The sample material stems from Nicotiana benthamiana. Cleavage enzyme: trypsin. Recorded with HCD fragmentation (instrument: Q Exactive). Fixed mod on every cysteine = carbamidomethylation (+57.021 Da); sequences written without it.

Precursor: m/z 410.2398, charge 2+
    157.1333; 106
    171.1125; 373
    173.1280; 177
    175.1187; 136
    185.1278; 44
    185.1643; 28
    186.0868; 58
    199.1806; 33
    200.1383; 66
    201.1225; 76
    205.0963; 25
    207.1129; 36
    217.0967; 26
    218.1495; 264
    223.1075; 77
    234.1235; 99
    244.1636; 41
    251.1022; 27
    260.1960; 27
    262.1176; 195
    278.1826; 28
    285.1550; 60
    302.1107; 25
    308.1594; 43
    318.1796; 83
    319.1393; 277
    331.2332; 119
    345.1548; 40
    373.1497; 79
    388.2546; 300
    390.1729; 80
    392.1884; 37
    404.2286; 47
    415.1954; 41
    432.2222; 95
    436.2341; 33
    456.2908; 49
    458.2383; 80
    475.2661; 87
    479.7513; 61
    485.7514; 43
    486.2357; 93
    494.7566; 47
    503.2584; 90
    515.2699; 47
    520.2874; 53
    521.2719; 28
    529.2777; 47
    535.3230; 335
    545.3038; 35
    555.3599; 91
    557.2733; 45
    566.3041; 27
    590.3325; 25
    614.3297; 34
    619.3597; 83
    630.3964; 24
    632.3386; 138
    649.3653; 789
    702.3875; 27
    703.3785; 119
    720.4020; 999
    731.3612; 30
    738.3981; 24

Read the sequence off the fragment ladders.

The uncharged mass of the precursor at m/z 410.2398 (2+) is 818.465 Da.

y series, C-terminal end first, starting from the mass of water plus a proton (19.018):
y2 218.1495: +199.1317 = perhaps A + K (order unknown)
y3 331.2332: +113.0837 = L/I
y4 388.2546: +57.0214 = G
y5 535.3230: +147.0684 = F
y6 649.3653: +114.0423 = N
y7 720.4020: +71.0367 = A
Difference between MH+ and the last y ion: 99.07 = V

b series | from N-terminus | start H+ (1.007):
b2 171.1125: +170.1052 = perhaps A + V, or G + L/I (order unknown)
b3 285.1550: +114.0425 = N
b4 432.2222: +147.0672 = F

The steps fix VANFGL[199.1317 Da], where a mass stands for residues that they leave open. Each L may be isoleucine.

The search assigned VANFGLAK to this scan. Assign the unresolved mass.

Gap 199.1317 -> AK (199.132)
Total: 818.465 Da calculated, 818.465 Da from the precursor.

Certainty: 0.99
Fragment assignments: [(218.1495, "y2"), (331.2332, "y3"), (388.2546, "y4"), (535.3230, "y5"), (649.3653, "y6"), (720.4020, "y7"), (171.1125, "b2"), (285.1550, "b3"), (432.2222, "b4"), (200.1383, "y2-H2O"), (201.1225, "y2-NH3"), (632.3386, "y6-NH3"), (703.3785, "y7-NH3"), (415.1954, "b4-NH3"), (404.2286, "a4"), (157.1333, "int(LA-CO)"), (185.1278, "int(LA)"), (186.0868, "int(AN)"), (205.0963, "int(FG)"), (234.1235, "int(NF-CO)"), (262.1176, "int(NF)"), (318.1796, "int(FGL)"), (319.1393, "int(NFG)")]